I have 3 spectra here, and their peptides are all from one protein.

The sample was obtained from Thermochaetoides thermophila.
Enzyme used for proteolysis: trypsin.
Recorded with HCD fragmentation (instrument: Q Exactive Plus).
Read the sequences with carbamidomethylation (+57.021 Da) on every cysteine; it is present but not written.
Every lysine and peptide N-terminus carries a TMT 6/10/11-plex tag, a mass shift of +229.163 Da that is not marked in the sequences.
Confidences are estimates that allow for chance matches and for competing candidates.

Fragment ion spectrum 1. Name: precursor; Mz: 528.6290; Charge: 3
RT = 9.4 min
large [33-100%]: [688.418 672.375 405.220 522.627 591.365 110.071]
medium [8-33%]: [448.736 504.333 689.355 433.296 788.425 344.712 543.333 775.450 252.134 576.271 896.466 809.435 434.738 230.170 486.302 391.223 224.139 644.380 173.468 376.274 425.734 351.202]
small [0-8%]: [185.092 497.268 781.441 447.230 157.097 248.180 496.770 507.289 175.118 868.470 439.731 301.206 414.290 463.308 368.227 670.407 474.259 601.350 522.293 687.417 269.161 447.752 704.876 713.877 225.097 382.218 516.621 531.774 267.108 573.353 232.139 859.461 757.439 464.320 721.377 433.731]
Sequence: AIEEHSPSAGK, probability 0.99
Ions assigned: y5 (688.418), b4 (672.375), b5²⁺ (405.220), parent-H2O³⁺ (522.627), y4 (591.365), imm H (110.071), b6²⁺ (448.736), y3 (504.333), y2 (433.296), y5²⁺ (344.712), b3 (543.333), y6 (775.450), b6 (896.466), b5 (809.435), tag ion (230.170), a4 (644.380), y1 (376.274), int. SP (185.092), b7²⁺ (497.268), a5 (781.441), int. SP-CO (157.097), a6 (868.470), b6-H2O²⁺ (439.731), b1 (301.206), b2 (414.290), y5-H2O (670.407), y7-H2O²⁺ (447.752), int. HS (225.097), b8-H2O²⁺ (531.774), int. EH (267.108), y4-H2O (573.353), y6-H2O (757.439)

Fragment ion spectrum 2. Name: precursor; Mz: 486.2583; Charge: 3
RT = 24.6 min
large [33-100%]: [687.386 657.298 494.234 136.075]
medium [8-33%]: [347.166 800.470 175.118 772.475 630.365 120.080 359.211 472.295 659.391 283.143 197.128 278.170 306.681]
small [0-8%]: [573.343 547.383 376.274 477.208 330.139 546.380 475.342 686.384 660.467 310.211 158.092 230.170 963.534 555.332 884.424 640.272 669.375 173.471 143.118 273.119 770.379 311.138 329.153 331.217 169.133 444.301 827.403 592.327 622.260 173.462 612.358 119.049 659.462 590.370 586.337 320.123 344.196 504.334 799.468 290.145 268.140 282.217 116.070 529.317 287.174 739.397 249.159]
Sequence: ELTGGIYFGDR, probability 0.99
Ions assigned: b5 (687.386), y5 (657.298), y4 (494.234), imm Y (136.075), y3 (347.166), b6 (800.470), y1 (175.118), a6 (772.475), b4 (630.365), imm F (120.080), b1 (359.211), b2 (472.295), a5 (659.391), int. YF-CO (283.143), b3 (573.343), y4-NH3 (477.208), y3-NH3 (330.139), y1-NH3 (158.092), tag ion (230.170), b7 (963.534), b3-H2O (555.332), y8 (884.424), y5-NH3 (640.272), b5-H2O (669.375), y2-NH3 (273.119), y6 (770.379), int. YF (311.138), y5²⁺ (329.153), a1 (331.217), a2 (444.301), y7 (827.403), b4-H2O (612.358), int. FGD (320.123), y2 (290.145)

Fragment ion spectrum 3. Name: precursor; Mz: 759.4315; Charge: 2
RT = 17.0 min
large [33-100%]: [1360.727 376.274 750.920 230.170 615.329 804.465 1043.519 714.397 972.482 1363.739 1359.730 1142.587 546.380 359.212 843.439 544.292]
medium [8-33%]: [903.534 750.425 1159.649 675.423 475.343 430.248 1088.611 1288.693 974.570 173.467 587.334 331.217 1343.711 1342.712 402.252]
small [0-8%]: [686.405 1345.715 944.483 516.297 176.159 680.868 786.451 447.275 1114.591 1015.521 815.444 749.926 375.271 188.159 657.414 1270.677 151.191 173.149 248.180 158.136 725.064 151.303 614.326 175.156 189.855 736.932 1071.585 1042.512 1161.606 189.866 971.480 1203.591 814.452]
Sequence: EANAVEEAVK, probability 0.99
Ions assigned: y1 (376.274), parent-NH3²⁺ (750.920), tag ion (230.170), b4 (615.329), y5 (804.465), b8 (1043.519), b5 (714.397), b7 (972.482), b9 (1142.587), y3 (546.380), b1 (359.212), b6 (843.439), b3 (544.292), y6 (903.534), parent-H2O²⁺ (750.425), y9 (1159.649), y4 (675.423), y2 (475.343), b2 (430.248), y8 (1088.611), y7 (974.570), a4 (587.334), a1 (331.217), a2 (402.252), a5 (686.405), a7 (944.483), a3 (516.297), y5-H2O (786.451), a9 (1114.591), a8 (1015.521), a6 (815.444), y4-H2O (657.414), y8-NH3 (1071.585)

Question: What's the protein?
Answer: 3-isopropylmalate dehydrogenase (CTHT_0023800, G0S522, Chaetomium thermophilum).

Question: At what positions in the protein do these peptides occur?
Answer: AIEEHSPSAGK (815-825), ELTGGIYFGDR (925-935), EANAVEEAVK (1111-1120).

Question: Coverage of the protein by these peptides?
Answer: Out of 1155 residues, 32; that is 3%.